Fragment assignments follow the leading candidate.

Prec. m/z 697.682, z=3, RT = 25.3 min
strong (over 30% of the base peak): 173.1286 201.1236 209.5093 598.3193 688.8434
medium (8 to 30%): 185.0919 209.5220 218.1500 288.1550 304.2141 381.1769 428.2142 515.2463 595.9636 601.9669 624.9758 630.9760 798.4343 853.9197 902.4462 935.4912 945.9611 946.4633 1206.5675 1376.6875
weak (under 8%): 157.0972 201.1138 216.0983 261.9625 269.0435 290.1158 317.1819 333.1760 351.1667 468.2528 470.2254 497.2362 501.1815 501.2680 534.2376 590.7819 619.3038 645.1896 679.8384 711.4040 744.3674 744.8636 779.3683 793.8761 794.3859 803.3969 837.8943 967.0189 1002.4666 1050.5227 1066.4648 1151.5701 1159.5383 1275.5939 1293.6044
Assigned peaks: internal SP-CO 157.0972 | a2 173.1286 | internal SP 185.0919 | b2 201.1236 | y2 218.1500 | b3 288.1550 | y3 333.1760 | internal PPAD 381.1769 | internal PTTQ 428.2142 | y9++ 468.2528 | y5 501.2680 | y6 598.3193 | y17+++ 601.9669 | y18+++ 630.9760 | y13-H2O++ 679.8384 | y13++ 688.8434 | y7 711.4040 | y15-H2O++ 794.3859 | y8 798.4343 | y15++ 803.3969 | y16++ 853.9197 | y17++ 902.4462 | y9 935.4912 | y18++ 945.9611 | y18++ 13C 946.4633 | y10 1050.5227 | y11 1151.5701 | b12-H2O 1275.5939 | b12 1293.6044 | y13 1376.6875
Likeliest peptide: TVSPTTQPQTN[Deamidated]HSLPPADAK (confidence 0.99)
Bonds covered: 14 of 19; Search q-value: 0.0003; From protein: Oxygen-dependent coproporphyrinogen-III oxidase (hemF, P72848); Organism: Synechocystis sp.

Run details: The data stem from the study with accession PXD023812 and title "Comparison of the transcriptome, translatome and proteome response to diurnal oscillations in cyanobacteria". The sample was prepared from Synechocystis sp. PCC 6803 substr. GT-I. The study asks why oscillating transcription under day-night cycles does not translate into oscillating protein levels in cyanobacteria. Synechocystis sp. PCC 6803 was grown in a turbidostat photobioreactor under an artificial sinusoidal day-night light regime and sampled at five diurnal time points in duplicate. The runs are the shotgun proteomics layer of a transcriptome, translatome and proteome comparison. Recorded for this sample: strain: PCC 6803 substrain GT-I; material: cells; medium: BG-11; setting: turbidostat photobioreactor, artificial day-night light regime, 7% CO2. Proteolysis: trypsin. Instrument used: Q Exactive HF. Fragmentation used: HCD.